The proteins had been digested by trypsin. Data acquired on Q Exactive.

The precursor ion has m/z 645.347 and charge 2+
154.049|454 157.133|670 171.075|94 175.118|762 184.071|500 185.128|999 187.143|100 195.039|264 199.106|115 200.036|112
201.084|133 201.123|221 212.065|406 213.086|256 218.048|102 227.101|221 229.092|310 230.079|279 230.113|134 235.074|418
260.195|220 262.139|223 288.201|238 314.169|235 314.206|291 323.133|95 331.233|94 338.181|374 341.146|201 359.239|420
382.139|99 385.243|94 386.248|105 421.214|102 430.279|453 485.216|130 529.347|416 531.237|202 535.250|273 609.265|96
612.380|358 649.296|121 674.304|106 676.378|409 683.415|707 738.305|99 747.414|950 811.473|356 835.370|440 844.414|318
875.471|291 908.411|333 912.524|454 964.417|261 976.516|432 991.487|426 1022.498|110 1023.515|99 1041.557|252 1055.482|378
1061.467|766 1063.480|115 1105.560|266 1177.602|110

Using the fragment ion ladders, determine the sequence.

For the precursor at m/z 645.347 in charge state 2+, the neutral mass is 1288.679 Da.

Start at 19.018 (water plus a proton) and follow the y series from the C-terminus:
y1 175.118: +156.100 = R
y2 288.201: +113.083 = L/I
y3 359.239: +71.038 = A
y4 430.279: +71.040 = A
y5 529.347: +99.068 = V
y6 676.378: +147.031 = M(+15.99)
y7 747.414: +71.036 = A
y8 875.471: +128.057 = Q
y9 976.516: +101.045 = T
y10 1105.560: +129.044 = E
Whole peptide (MH+) minus the last y ion: 184.13 = a gap consistent with A + L/I

b ladder as read from the N-terminus, with a proton (1.007) as the base:
b2 185.128: +184.121 = a gap consistent with A + L/I
b3 314.169: +129.041 = E

The steps fix (184.121 Da)ETQAM(+15.99)VAALR, where a mass stands for residues that they leave open. Any L could be I.

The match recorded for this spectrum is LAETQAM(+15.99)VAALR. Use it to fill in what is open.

184.121: LA, 184.121 by calculation
The peptide's calculated mass is 1288.681 Da.

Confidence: 0.99
Annotation: b2 at 185.128, y7 at 747.414, y1 at 175.118, y7-CH4SO at 683.415, a2 at 157.133, y9-CH4SO at 912.524, y4 at 430.279, y9 at 976.516, y3 at 359.239, y5 at 529.347, y6 at 676.378, y6-CH4SO at 612.380, y8-CH4SO at 811.473, y8 at 875.471, y10 at 1105.560, y10-CH4SO at 1041.557, y2 at 288.201, b3 at 314.169